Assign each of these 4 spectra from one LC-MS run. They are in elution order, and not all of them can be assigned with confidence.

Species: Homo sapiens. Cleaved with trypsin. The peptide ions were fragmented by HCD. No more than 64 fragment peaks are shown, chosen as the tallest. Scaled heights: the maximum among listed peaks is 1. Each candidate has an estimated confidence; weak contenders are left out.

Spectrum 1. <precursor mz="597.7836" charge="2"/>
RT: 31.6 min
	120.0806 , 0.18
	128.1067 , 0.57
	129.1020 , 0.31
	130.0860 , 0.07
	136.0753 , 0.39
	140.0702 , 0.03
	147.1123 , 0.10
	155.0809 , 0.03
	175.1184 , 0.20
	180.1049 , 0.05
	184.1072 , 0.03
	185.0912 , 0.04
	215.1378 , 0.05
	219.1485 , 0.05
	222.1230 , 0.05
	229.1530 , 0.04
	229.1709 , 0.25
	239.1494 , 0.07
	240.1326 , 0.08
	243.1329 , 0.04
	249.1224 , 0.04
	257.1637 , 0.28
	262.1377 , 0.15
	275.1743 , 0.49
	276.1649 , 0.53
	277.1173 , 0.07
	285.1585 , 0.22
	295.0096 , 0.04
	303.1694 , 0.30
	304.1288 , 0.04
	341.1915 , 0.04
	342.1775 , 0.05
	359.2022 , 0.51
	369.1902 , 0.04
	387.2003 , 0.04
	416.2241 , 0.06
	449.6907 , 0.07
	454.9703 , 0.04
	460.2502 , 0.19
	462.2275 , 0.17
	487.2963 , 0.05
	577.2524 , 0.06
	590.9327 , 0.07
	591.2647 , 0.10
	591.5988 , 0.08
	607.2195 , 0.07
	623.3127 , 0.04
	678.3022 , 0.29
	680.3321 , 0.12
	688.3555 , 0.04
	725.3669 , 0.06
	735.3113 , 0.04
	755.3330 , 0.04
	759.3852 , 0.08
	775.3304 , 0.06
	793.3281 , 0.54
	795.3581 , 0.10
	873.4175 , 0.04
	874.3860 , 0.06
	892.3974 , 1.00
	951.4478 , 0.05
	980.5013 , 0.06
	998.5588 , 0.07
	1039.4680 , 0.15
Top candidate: [+42.0106]-LFVDTDADTR
Reliability: very strong
Identified fragments:
y1+	175.1184
y2+	276.1649
y4+	462.2275
y5+	577.2524
y6+	678.3022
y7+	793.3281
y8+	892.3974
y9+	1039.4680
b2+	303.1694
y8-H2O+	874.3860
b2-H2O+	285.1585
a1+	128.1067
a2+	275.1743
imm F	120.0806

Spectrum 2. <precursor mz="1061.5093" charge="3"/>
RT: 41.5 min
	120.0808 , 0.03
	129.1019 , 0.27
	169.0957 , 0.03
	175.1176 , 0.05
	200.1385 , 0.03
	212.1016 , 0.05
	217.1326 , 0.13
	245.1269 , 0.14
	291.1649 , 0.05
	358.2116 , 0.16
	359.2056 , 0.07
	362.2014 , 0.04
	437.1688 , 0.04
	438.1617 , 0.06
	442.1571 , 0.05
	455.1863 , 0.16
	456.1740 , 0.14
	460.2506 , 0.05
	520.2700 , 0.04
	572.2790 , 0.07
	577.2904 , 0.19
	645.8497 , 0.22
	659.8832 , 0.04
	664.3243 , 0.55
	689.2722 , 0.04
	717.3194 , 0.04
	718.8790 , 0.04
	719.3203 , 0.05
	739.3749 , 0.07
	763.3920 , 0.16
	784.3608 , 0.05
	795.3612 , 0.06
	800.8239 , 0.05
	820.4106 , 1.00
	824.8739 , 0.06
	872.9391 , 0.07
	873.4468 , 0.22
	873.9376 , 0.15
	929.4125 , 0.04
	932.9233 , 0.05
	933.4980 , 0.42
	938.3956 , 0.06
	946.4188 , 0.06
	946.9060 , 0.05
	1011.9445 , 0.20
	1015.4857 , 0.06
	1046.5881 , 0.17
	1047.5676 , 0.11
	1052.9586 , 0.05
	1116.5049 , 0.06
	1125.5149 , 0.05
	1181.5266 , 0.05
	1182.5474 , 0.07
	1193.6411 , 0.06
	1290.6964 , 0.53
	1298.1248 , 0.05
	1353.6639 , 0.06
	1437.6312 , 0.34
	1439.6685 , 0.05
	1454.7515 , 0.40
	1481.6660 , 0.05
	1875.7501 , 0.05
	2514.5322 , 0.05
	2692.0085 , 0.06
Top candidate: AGDSEQTLQNHQQPNGGEPFLIGVSGGTASGK picked at isotope +1
Reliability: strong
Could also be: AGDSEQTLQNHQQPN[+0.9840]GGEPFLIGVSGGTASGK [very weak]
Identified fragments, taking the likeliest candidate:
y3+	291.1649
y4+	362.2014
y6+	520.2700
y7+	577.2904
y8+	664.3243
y9+	763.3920
y10+	820.4106
y11+	933.4980
y12+	1046.5881
y13+	1193.6411
y14+	1290.6964
y14++	645.8497
y19++	872.9391
b7+	689.2722
b11+	1181.5266
b13+	1437.6312
b13++	719.3203
b15++	824.8739
b18++	946.4188
y1-H2O+	129.1019
b5-H2O+	442.1571
b21-NH3++	1116.5049
internal PN	212.1016
internal PF-CO	217.1326
internal PF	245.1269
internal PFL	358.2116
internal PNGGE	455.1863
imm F	120.0808
y19++ 13C	873.4468

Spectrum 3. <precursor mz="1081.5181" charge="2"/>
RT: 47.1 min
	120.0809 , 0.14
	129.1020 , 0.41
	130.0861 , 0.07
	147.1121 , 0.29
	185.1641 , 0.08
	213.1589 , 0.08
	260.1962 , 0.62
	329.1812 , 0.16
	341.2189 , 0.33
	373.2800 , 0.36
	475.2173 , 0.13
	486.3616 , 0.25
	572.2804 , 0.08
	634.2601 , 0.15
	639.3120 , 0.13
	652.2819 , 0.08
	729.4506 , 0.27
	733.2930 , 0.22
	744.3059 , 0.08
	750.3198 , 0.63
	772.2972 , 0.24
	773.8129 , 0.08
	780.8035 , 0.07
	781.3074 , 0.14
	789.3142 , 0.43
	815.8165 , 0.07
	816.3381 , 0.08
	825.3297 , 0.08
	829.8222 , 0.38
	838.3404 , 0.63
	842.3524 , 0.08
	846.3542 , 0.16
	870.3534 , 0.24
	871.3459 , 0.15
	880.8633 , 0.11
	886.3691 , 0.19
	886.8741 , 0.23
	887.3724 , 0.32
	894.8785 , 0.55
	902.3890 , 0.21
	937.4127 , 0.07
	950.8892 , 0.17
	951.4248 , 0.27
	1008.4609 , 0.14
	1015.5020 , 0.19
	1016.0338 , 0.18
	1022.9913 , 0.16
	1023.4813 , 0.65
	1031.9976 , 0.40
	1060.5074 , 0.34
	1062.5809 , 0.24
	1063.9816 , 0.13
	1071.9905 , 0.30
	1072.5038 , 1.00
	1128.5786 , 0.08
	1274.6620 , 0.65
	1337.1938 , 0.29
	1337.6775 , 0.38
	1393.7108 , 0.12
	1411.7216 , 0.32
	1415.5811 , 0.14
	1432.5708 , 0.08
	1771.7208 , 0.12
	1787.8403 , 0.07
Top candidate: [+42.0106]-GQFNFDHPDAFDNELILK
Reliability: strong
Identified fragments:
y1+	147.1121
y2+	260.1962
y3+	373.2800
y4+	486.3616
y6+	729.4506
y9+	1062.5809
y11+	1274.6620
y12+	1411.7216
y15+	1787.8403
y17++	1031.9976
b17++	1008.4609
y1-H2O+	129.1020
y1-NH3+	130.0861
y12-H2O+	1393.7108
y17-H2O++	1022.9913
y17-NH3++	1023.4813
b6-H2O+	733.2930
b7-H2O+	870.3534
b7-NH3+	871.3459
b14-H2O++	829.8222
b15-H2O+	1771.7208
b15-H2O++	886.3691
precursor-H2O++	1072.5038
imm F	120.0809
b15-H2O++ 13C	886.8741
b15-H2O++ 13C2	887.3724

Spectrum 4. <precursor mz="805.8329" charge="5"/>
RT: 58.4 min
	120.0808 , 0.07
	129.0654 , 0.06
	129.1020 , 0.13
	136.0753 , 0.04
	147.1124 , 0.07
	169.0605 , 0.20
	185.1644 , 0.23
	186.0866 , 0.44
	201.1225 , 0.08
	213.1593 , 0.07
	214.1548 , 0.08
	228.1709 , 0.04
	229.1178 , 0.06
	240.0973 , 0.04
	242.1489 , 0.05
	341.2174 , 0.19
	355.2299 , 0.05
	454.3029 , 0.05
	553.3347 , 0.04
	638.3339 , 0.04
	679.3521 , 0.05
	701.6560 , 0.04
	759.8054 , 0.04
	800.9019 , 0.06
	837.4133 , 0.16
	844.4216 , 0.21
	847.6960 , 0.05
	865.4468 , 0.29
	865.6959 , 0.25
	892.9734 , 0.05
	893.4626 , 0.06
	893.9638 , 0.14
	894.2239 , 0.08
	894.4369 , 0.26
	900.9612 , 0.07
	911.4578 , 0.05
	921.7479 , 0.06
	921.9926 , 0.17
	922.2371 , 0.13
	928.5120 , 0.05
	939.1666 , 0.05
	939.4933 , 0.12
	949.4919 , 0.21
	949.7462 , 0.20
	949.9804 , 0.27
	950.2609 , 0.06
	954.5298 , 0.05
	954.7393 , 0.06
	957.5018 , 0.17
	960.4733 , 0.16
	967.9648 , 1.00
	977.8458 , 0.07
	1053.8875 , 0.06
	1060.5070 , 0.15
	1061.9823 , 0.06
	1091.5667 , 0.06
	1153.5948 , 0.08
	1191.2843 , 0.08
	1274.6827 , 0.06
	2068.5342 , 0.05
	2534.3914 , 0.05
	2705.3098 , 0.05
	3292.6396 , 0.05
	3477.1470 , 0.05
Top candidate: IVQLLGQNEVDYRQKQVVILSQDSFYRVLTSEQK picked at isotope +1
Reliability: moderate
Identified fragments:
y1+	147.1124
y11++	679.3521
y13++	800.9019
y14++	844.4216
y15++	900.9612
y16++	957.5018
y23+++	939.1666
y27+++	1091.5667
b2+	213.1593
b3+	341.2174
b4+	454.3029
b15++	892.9734
b16+++	638.3339
y1-H2O+	129.1020
b22-H2O+	2534.3914
a2+	185.1644
imm F	120.0808
imm Y	136.0753
y23+++ 13C	939.4933